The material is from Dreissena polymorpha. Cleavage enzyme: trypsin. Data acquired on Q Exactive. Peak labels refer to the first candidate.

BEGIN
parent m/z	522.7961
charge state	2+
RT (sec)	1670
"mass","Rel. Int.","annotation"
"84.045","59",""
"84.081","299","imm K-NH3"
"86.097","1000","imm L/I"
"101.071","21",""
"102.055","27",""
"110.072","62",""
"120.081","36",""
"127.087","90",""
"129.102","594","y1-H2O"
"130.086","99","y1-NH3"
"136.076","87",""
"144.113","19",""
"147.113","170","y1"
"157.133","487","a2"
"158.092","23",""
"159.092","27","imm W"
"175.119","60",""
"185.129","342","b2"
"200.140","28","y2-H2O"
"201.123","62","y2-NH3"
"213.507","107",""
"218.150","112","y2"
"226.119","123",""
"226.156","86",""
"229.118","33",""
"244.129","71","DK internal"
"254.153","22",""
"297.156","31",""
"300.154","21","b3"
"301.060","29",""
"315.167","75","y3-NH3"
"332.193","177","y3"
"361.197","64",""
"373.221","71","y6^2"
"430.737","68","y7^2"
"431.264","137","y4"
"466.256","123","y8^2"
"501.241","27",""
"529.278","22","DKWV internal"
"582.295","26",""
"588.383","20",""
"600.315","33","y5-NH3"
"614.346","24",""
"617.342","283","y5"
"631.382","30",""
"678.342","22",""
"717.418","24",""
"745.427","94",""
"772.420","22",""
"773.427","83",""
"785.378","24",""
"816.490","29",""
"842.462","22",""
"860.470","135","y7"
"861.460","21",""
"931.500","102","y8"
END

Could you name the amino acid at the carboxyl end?
The residue is lysine (K).

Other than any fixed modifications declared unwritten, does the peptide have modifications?
No modifications to list.

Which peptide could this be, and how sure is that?
IADKWVNAK, secure